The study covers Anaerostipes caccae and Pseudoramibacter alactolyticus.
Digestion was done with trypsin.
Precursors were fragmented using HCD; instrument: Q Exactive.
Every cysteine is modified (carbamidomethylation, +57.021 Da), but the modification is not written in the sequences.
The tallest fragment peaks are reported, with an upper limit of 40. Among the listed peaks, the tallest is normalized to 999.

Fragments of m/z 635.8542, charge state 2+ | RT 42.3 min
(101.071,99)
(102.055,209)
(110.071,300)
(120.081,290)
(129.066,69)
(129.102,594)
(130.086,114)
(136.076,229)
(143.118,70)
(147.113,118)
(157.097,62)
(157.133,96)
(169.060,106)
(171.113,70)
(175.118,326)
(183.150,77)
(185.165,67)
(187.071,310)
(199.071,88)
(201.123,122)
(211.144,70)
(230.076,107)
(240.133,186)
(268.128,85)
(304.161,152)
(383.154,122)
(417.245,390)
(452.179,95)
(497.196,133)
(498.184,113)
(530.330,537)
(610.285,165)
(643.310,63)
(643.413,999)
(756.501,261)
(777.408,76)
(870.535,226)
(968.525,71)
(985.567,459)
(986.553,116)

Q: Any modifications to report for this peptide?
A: The answer is no.

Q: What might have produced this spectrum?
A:
1. EGVDNILILER [0.99]

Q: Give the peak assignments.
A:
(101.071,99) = ?
(102.055,209) = a1
(110.071,300) = ?
(120.081,290) = ?
(129.066,69) = ?
(129.102,594) = GV-CO internal
(130.086,114) = ?
(136.076,229) = ?
(143.118,70) = ?
(147.113,118) = ?
(157.097,62) = GV internal
(157.133,96) = ?
(169.060,106) = b2-H2O
(171.113,70) = ?
(175.118,326) = y1
(183.150,77) = ?
(185.165,67) = ?
(187.071,310) = b2
(199.071,88) = ?
(201.123,122) = ?
(211.144,70) = ?
(230.076,107) = DN internal
(240.133,186) = ?
(268.128,85) = b3-H2O
(304.161,152) = y2
(383.154,122) = b4-H2O
(417.245,390) = y3
(452.179,95) = ?
(497.196,133) = b5-H2O
(498.184,113) = b5-NH3
(530.330,537) = y4
(610.285,165) = b6-H2O
(643.310,63) = ?
(643.413,999) = y5
(756.501,261) = y6
(777.408,76) = ?
(870.535,226) = y7
(968.525,71) = ?
(985.567,459) = y8
(986.553,116) = ?

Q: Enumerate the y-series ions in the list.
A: y1, y2, y3, y4, y5, y6, y7 and y8.

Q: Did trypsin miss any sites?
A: No missed sites.